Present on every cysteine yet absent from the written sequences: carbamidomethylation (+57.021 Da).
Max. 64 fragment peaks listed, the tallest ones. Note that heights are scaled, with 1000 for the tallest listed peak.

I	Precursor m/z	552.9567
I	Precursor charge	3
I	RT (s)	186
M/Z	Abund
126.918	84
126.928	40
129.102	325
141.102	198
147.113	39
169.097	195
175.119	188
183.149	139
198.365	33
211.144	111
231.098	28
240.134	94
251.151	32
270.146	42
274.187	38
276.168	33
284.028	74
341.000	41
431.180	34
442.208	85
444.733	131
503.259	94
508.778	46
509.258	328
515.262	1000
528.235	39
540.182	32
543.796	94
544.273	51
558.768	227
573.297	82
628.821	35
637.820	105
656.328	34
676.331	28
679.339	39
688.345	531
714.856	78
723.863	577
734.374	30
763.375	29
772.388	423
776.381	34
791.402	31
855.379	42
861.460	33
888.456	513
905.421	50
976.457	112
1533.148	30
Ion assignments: y1 +R 175.119, y7 734.374, y8 +G 791.402, y9 +P 888.456, y9²⁺ 444.733, y10²⁺ +K 508.778, y11²⁺ +E 573.297, y12²⁺ +E 637.820, y13²⁺ +T 688.345, y14²⁺ +A 723.863, y15²⁺ +P 772.388, y15³⁺ 515.262, b2 +IP 211.144, y12-H2O²⁺ 628.821, y13-H2O²⁺ 679.339, y14-H2O²⁺ 714.856, y15-H2O²⁺ 763.375, a2 183.149, int PA-CO 141.102, int PA 169.097, int TE 231.098, int PAT 270.146, int ATEE 431.180, int PATEEK 656.328
Proposed peptides:
#1 IPATEEKPGSGTAKDR: very strong, 99%
Modifications: none
Theoretical neutral mass: 1655.8479 Da
Error: +0.2 ppm
Explained intensity: 69%
Bonds covered: 10 of 15
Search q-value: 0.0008
Residues whose order the peaks leave open: S10-D15

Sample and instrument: Enzymatic digestion was performed using trypsin. The experiment used HCD for fragmentation.